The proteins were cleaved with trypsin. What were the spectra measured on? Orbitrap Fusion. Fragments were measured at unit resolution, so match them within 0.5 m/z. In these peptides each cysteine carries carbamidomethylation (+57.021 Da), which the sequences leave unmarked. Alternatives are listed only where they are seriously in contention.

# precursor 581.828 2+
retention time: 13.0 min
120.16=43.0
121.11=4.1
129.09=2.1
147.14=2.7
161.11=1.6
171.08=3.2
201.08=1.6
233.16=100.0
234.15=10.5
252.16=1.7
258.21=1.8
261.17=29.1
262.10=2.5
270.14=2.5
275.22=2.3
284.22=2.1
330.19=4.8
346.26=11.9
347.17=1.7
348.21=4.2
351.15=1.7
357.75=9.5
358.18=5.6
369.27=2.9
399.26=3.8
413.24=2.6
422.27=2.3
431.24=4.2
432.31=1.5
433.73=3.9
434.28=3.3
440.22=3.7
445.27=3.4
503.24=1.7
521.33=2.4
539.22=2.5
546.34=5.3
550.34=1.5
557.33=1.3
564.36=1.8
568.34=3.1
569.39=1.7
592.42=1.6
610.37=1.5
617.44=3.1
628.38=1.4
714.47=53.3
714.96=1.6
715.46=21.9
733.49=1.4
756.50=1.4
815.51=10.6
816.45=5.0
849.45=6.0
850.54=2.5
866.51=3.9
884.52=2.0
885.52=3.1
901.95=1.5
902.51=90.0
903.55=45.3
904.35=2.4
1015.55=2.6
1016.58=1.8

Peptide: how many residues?
Peptide length = 11 residues.

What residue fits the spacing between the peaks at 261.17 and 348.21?
The gap is 87.04, which matches serine (S), residue mass 87.03.

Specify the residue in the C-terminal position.
Lysine [K].

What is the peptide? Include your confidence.
FISTPATVAQK (0.99)

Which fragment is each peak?
* 129.09 = y1-H2O
* 147.14 = y1
* 233.16 = a2
* 261.17 = b2
* 275.22 = y2
* 330.19 = b3-H2O
* 346.26 = y3
* 348.21 = b3
* 357.75 = y7^2
* 431.24 = b4-H2O
* 432.31 = b4-H2O+i
* 445.27 = y4
* 714.47 = y7
* 815.51 = y8
* 816.45 = y8+i
* 885.52 = y9-NH3
* 902.51 = y9
* 903.55 = y9+i
* 1015.55 = y10

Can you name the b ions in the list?
b2 and b3.

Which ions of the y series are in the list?
y1, y2, y3, y4, y7, y8, y9 and y10.

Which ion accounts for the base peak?
m/z: 233.16 | Ion: a2 | Description: the first 2 residues (FI), charge 1+, minus CO

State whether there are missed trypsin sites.
Missed sites: 0.